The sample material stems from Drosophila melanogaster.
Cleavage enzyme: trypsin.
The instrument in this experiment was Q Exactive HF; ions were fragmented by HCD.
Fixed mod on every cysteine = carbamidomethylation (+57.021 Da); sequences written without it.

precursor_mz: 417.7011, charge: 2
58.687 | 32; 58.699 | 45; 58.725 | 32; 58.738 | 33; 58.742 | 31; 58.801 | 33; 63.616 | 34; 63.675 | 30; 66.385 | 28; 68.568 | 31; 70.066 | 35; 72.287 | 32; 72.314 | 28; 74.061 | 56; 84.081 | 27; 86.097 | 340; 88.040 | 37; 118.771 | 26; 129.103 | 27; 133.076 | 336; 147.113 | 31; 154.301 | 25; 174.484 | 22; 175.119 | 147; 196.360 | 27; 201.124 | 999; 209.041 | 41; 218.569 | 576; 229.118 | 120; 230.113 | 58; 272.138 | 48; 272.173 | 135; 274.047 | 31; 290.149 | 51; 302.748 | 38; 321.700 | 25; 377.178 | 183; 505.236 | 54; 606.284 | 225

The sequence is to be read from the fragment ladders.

The precursor at m/z 417.7011, charge 2+, has a neutral mass of 833.388 Da.

y-ion ladder, read starting at the C-terminus, from H2O plus a proton (19.018):
y1 175.119: +156.101 = R
y2 290.149: +115.030 = D
y3 377.178: +87.029 = S
y4 505.236: +128.058 = Q
y5 606.284: +101.048 = T
Mass difference, last y ion to MH+: 228.11 = a mass that would fit D + L/I, or E + V, or M + P

These singly charged ions give only part of the sequence: (228.11 Da)TQSDR.

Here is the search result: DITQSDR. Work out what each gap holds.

Gap 228.11 -> DI (228.111)
Peptide mass: 833.388 Da (calculated).

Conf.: near certain, 98%
Ions assigned:
immonium T 74.06
immonium L/I 86.10
a1+ 88.04
y1+ 175.12
a2+ 201.12
b2+ 229.12
internal TQ 230.11
y2-H2O+ 272.14
y2+ 290.15
y3+ 377.18
y4+ 505.24
y5+ 606.28